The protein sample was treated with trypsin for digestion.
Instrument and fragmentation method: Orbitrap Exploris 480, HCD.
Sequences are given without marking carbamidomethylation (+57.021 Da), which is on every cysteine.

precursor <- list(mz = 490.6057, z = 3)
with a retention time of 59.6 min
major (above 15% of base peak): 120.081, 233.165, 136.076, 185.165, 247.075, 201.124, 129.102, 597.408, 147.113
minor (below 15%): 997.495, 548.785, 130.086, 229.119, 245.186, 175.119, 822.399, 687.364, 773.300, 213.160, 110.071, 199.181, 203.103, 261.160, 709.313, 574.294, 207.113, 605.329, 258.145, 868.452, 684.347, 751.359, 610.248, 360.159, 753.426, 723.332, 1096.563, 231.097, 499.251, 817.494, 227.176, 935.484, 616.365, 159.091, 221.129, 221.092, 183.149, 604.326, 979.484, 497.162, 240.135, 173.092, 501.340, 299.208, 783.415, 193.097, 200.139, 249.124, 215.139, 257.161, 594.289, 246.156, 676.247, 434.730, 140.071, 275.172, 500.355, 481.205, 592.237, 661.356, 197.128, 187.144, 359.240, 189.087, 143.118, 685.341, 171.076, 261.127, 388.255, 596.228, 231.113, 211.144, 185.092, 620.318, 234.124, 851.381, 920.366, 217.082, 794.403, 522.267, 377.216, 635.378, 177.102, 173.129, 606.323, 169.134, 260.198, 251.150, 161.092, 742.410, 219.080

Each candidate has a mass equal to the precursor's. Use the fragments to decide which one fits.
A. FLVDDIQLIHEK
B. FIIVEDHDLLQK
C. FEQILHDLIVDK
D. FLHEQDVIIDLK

Chosen: B (FIIVEDHDLLQK). Count of matched b and y ions: 4 for A, 15 for B, 1 for C and 4 for D.

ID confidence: 99%
Peak identities:
| m/z | ion |
|---|---|
| 110.071 | H immonium |
| 120.081 | F immonium |
| 129.102 | y1-H2O |
| 130.086 | y1-NH3 |
| 147.113 | y1 |
| 233.165 | a2 |
| 257.161 | y2-H2O |
| 258.145 | y2-NH3 |
| 261.160 | b2 |
| 275.172 | y2 |
| 377.216 | y6++ |
| 388.255 | y3 |
| 434.730 | y7++ |
| 481.205 | internal VEDH |
| 497.162 | internal EDHD |
| 499.251 | y8++ |
| 501.340 | y4 |
| 548.785 | y9++ |
| 605.329 | y10++ |
| 616.365 | y5 |
| 753.426 | y6 |
| 868.452 | y7 |
| 979.484 | y8-H2O |
| 997.495 | y8 |
| 1096.563 | y9 |